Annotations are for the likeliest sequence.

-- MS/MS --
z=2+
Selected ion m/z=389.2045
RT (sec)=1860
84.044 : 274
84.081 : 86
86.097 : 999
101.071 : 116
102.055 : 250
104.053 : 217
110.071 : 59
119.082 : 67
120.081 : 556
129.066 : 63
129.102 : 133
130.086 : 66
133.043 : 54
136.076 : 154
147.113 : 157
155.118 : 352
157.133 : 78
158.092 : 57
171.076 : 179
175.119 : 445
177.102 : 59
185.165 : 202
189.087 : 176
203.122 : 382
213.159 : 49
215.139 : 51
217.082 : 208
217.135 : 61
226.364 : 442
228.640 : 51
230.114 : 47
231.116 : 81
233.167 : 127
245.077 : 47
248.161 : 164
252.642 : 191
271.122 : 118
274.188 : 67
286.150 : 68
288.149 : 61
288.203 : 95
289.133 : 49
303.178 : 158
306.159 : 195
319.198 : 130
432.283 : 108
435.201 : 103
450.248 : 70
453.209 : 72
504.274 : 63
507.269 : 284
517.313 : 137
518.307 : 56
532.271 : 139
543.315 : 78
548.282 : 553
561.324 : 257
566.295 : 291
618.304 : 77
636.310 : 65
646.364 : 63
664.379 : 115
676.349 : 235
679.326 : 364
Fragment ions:
84.044,imm E-H2O
84.081,imm K-NH3
86.097,imm L/I
102.055,imm E
129.102,y1-H2O
130.086,y1-NH3
147.113,y1
189.087,a2
217.082,b2
248.161,y2
319.198,y3
432.283,y4
543.315,y5-H2O
561.324,y5
676.349,y6
Rank 1: TDELATK - confident
Modified residues: none | Elemental formula: C32H56N8O14 | Error: +3.7 ppm | Matched intensity: 31% | Backbone bonds with an ion: 6 of 6 | Protein match: EF-hand domain-containing protein D2 (EFHD2, Q96C19) | Taxon: Homo sapiens | Neutral mass: 776.394 Da | Termini: one end was not made by the enzyme | Order taken from the database: none

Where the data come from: The sample material stems from Homo sapiens. Pan-14-3-3 antibody immunoprecipitation from 1 mg lysate on protein A/G magnetic beads, on-bead trypsin digestion, C18 desalting; nanoLC C18 50 cm, 68 min gradient, Orbitrap Exploris 480, DDA HCD positive mode. Sample details: strain: MCF7; material: cells; extract: pan-14-3-3 immunoprecipitation. Digestion of the proteins employed trypsin. MS instrument: Orbitrap Exploris 480 | fragmentation: HCD.